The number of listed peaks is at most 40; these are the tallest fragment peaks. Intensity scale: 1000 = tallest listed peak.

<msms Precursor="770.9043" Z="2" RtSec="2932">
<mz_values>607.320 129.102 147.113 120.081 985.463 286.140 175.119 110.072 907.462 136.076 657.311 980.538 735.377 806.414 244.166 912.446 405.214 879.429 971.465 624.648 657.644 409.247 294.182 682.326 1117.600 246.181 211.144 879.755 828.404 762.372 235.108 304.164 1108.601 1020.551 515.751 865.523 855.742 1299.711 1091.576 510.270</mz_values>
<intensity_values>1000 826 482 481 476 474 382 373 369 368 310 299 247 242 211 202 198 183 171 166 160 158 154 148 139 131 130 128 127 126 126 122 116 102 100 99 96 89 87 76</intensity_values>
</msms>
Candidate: LGDFQDLNTKYVK 99%
Elemental formula: C70H109N17O22 | Calculated mass: 1539.7933 Da | Precursor error: +0.5 ppm | Share of listed intensity explained: 36% | Protein match: Transcription factor CP2-like protein 1 (Tfcp2l1, Q3UNW5) | Precursor neutral mass: 1539.794 Da
Peak assignments:
120.081 → imm. F
129.102 → y1-H2O
136.076 → imm. Y
147.113 → y1
246.181 → y2
286.140 → b3
409.247 → y3
865.523 → y7
980.538 → y8
1091.576 → y9-NH3
1108.601 → y9

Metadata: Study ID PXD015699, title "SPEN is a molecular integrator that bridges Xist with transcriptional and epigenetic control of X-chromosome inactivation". Sample: Mus musculus. Experimental condition: material: nuclear extract; extract: GFP-trap immunoprecipitate. Digested with trypsin. Spectra from Q Exactive HF-X, fragmentation method HCD.